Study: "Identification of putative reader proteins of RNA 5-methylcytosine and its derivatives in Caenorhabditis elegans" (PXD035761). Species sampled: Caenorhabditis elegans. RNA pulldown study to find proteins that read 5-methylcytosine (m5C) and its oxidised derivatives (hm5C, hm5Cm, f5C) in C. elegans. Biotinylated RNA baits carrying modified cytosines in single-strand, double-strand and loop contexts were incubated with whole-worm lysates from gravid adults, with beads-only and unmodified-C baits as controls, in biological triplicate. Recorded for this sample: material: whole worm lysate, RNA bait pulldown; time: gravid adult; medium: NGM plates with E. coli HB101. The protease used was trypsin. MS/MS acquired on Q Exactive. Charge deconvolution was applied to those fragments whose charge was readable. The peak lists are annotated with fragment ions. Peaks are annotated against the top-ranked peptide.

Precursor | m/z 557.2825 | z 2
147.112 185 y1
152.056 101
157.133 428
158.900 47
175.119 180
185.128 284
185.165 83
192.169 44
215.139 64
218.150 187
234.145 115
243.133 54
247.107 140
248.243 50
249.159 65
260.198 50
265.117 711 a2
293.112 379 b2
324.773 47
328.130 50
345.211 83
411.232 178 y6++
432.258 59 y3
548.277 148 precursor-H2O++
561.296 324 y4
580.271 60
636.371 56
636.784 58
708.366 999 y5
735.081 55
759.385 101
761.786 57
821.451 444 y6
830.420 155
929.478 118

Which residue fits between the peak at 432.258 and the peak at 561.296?
gap=129.038; residue=glutamate (E); residue mass=129.043

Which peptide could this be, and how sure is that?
{"EYIFEERK": "secure, 98%"}

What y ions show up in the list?
y1, y3, y4, y5 and y6.

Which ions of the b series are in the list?
b2.

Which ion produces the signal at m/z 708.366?
mz=708.366; ion=y5; description=the last 5 residues (FEERK), charge 1+